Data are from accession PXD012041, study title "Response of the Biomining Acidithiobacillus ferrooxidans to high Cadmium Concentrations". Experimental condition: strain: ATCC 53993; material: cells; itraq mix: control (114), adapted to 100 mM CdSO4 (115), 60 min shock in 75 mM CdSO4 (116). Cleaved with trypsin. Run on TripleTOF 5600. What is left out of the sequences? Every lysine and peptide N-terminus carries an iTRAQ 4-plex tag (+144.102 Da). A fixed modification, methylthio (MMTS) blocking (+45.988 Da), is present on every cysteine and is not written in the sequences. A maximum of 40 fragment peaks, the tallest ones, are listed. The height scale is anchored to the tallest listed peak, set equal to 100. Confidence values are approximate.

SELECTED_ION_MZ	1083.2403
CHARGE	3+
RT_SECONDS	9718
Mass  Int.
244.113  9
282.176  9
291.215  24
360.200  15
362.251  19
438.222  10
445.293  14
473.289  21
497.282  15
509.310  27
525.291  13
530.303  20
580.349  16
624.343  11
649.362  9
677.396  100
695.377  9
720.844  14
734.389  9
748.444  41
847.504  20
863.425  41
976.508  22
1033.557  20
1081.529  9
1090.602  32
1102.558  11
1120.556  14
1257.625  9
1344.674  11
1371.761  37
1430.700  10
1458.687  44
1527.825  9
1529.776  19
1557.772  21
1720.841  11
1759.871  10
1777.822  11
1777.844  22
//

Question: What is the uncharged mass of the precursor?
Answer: 3246.699 Da, where the mass equals 3 times (m/z − 1.00728).

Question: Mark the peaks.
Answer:
291.22	y1
362.25	y2
509.31	y3
580.35	y4
677.40	y5
748.44	y6
847.50	y7
1090.60	y9
1371.76	y12
360.20	b2
473.29	b3
530.30	b4
734.39	b6
863.43	b7
976.51	b8
1033.56	b9
1120.56	b10
1257.63	b11
1344.67	b12
1458.69	b13
1557.77	b14
1720.84	b15
1777.84	b16
1102.56	b10-H2O
720.84	b13-H2O++
1759.87	b16-H2O
445.29	a3
1430.70	a13
1529.78	a14
624.34	internal PAIGWV

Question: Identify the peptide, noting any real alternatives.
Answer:
1. TNLGFGEIGSHSNVYGVPAIGWVAPAFAK (near certain)